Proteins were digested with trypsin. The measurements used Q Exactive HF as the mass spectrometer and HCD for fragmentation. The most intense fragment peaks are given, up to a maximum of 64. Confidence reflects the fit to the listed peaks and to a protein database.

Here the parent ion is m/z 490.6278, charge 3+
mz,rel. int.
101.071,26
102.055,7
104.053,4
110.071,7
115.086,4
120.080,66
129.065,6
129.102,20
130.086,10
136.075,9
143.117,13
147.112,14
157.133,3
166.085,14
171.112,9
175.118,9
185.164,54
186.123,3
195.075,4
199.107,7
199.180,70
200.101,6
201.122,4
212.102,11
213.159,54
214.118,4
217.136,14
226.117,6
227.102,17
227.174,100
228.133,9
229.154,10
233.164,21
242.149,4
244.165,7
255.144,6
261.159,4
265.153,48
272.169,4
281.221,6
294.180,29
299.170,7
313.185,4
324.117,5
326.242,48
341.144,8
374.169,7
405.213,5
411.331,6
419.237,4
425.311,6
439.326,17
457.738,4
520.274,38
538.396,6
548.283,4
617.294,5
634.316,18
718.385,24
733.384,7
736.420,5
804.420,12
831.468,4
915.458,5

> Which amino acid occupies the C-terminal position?
K = lysine.

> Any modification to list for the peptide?
No modifications to list.

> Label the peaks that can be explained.
mz,ion
147.112,y1 +K
294.180,y2 +F
520.274,y4 +PE
634.316,y5 +N
733.384,y6 +V
804.420,y7 +A
213.159,b2 +LV
326.242,b3 +L
439.326,b4 +L
538.396,b5 +V
129.102,y1-H2O
130.086,y1-NH3
405.213,y3-H2O
617.294,y5-NH3
915.458,y8-NH3
457.738,y8-H2O++
185.164,a2
411.331,a4
143.117,int AV-CO
171.112,int AV
186.123,int VN-CO
199.107,int PE-CO
199.180,int LL-CO
200.101,int QA
212.102,int NP
214.118,int VN
227.102,int PE
227.174,int LL
228.133,int VQ
299.170,int VQA
341.144,int NPE
374.169,int PEF
425.311,int VLLV
101.071,Q immonium
102.055,E immonium
120.080,F immonium

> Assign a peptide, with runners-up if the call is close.
LVLLVQAVNPEFK
Match confidence: almost certain

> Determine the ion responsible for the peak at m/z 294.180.
For m/z 294.180, the assignment is y2: the last 2 residues (FK), charge 1+.

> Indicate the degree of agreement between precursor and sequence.
Taking 490.6291 as the calculated m/z, the error equals -2.6 ppm.

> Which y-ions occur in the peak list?
y1, y2, y4, y5, y6 and y7.

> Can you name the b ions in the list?
b2, b3, b4 and b5.